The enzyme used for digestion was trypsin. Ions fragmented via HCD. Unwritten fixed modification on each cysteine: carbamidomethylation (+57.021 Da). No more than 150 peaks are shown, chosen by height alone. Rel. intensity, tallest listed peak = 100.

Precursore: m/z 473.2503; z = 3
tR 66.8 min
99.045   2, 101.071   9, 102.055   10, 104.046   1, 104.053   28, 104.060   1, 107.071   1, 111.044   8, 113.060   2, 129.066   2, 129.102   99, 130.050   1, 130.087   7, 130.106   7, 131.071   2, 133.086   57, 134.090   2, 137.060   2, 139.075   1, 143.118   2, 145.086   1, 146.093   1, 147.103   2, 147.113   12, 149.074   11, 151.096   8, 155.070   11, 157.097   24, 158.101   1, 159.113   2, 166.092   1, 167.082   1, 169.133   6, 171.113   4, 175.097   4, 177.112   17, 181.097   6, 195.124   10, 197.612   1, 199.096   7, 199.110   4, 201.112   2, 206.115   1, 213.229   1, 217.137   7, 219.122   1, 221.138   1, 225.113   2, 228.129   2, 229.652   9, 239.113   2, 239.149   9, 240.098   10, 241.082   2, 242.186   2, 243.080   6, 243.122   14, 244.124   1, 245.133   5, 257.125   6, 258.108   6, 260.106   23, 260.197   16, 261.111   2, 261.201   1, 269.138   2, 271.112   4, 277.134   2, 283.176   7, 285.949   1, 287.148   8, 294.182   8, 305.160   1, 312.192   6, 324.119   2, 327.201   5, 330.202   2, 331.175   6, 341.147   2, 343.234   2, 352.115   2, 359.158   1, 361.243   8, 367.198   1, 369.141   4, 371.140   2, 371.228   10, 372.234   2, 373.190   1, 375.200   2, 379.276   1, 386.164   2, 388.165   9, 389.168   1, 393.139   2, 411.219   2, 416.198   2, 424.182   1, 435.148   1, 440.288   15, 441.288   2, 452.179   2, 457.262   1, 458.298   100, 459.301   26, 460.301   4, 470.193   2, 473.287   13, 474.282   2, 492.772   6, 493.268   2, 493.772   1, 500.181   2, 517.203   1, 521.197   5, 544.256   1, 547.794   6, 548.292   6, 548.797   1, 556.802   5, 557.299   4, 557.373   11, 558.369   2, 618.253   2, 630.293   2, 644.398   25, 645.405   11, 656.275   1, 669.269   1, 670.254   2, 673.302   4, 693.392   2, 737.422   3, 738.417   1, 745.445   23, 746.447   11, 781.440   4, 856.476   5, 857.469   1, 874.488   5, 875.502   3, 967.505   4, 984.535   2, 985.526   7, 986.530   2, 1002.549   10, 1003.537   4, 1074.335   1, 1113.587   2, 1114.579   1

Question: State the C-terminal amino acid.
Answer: It is lysine (K).

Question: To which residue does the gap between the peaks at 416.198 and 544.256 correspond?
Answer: Difference 128.058, in line with glutamine (Q) (residue mass 128.059).

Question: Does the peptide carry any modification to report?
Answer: Yes, modified as follows: carbamylation on the N-terminus.

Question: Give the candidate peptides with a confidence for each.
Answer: [Carbamyl]-IMQQETSVPTLK (0.99)

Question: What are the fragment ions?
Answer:
101.071	imm(Q)
102.055	imm(E)
104.053	imm(M)
129.102	a1
130.087	y1-NH3
130.106	a1+i
147.113	y1
157.097	b1
158.101	b1+i
221.138	y4-NH3^2
229.652	y4^2
240.098	QE-H2O internal
242.186	y2-H2O
257.125	QQ internal
258.108	QE internal
260.106	MQ internal
260.197	y2
261.111	MQ internal+i
261.201	y2+i
294.182	PTL-H2O internal
312.192	PTL internal
341.147	QET-H2O internal
343.234	y3-H2O
359.158	QET internal
361.243	y3
386.164	QQE internal
388.165	MQQ internal
389.168	MQQ internal+i
416.198	b3
440.288	y4-H2O
441.288	y4-H2O+i
458.298	y4
459.301	y4+i
460.301	y4+2i
492.772	y9-H2O^2
544.256	b4
556.802	y10-H2O^2
557.299	y10-H2O^2+i
644.398	y6
645.405	y6+i
656.275	b5-NH3
673.302	b5
745.445	y7
746.447	y7+i
856.476	y8-H2O
857.469	y8-NH3
874.488	y8
984.535	y9-H2O
985.526	y9-NH3
986.530	y9-NH3+i
1002.549	y9
1113.587	y10-NH3

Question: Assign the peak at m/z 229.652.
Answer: m/z 229.652 is labelled y4^2, which refers to the last 4 residues (PTLK), charge 2+.

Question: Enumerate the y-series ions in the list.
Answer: y1, y2, y3, y4, y6, y7, y8 and y9.

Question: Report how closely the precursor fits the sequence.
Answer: Error +0.6 ppm vs. calculated m/z 473.2500.

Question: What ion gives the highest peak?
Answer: The ion at m/z 458.298 is y4, corresponding to the last 4 residues (PTLK), charge 1+.